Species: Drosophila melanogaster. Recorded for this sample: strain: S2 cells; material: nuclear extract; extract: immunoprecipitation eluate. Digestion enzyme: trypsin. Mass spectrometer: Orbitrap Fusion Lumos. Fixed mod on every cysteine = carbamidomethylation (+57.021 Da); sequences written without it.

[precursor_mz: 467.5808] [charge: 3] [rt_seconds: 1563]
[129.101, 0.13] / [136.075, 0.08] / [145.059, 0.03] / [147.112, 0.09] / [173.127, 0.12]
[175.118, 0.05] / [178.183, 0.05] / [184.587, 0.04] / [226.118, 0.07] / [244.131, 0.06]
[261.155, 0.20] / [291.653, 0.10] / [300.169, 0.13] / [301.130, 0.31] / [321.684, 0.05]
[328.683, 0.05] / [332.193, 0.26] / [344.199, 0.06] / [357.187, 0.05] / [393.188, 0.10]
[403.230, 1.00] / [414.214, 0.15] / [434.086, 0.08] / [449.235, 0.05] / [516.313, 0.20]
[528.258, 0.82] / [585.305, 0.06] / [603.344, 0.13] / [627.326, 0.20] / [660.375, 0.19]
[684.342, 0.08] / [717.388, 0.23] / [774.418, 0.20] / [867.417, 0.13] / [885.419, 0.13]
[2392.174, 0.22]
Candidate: YHINVGGGSIAANK
Confidence: confident
Next best: none in contention
Mods: none
Molecular formula: C61H97N19O19
Monoisotopic mass: 1399.7208 Da
Matched intensity: 79%
Backbone bonds with an ion: 12 of 13
Observed mass: 1399.721 Da
Order not fixed by the main ion series: Y1-H2
Identified fragments: 129.101 [y1-H2O], 136.075 [imm. Y], 145.059 [internal GS], 147.112 [y1], 244.131 [y2-NH3], 261.155 [y2], 301.130 [b2], 321.684 [y7-H2O++], 332.193 [y3], 403.230 [y4], 414.214 [b3], 516.313 [y5], 528.258 [b4], 603.344 [y6], 627.326 [b5], 660.375 [y7], 684.342 [b6], 717.388 [y8], 774.418 [y9], 867.417 [b9-H2O], 885.419 [b9]